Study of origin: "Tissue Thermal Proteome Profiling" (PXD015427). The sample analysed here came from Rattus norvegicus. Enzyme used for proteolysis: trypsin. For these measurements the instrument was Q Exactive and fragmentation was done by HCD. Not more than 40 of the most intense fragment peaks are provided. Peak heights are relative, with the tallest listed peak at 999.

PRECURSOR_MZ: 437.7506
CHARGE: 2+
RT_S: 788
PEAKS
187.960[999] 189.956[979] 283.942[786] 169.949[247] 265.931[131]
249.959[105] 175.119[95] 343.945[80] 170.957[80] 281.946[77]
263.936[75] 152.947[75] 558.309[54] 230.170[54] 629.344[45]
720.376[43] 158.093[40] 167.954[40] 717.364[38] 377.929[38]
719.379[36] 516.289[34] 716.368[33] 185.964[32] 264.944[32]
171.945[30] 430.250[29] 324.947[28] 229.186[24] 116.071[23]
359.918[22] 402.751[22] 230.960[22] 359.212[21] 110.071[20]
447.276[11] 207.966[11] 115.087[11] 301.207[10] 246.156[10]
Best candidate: [TMT6plex]-EAGAAAR (90%)
Mods: a TMT 6/10/11-plex tag on the N-terminus
Formula: C33[13C]4H64N11[15N]O12
Theoretical neutral mass: 873.4871 Da
Precursor error: -0.5 ppm
Matched intensity: 8%
Cleavages seen: 5 of 6
Protein: ubiquitinyl hydrolase 1 (Otulin, B0BMY6)
Location: 24-30
Measured neutral mass: 873.487 Da
Residues whose order the peaks leave open: G3-A4
Assignments: 158.093 (y1-NH3+) | 175.119 (y1+) | 230.170 (whole tag) | 246.156 (y2+) | 359.212 (b1+) | 430.250 (b2+) | 516.289 (y6+) | 558.309 (b4+) | 629.344 (b5+)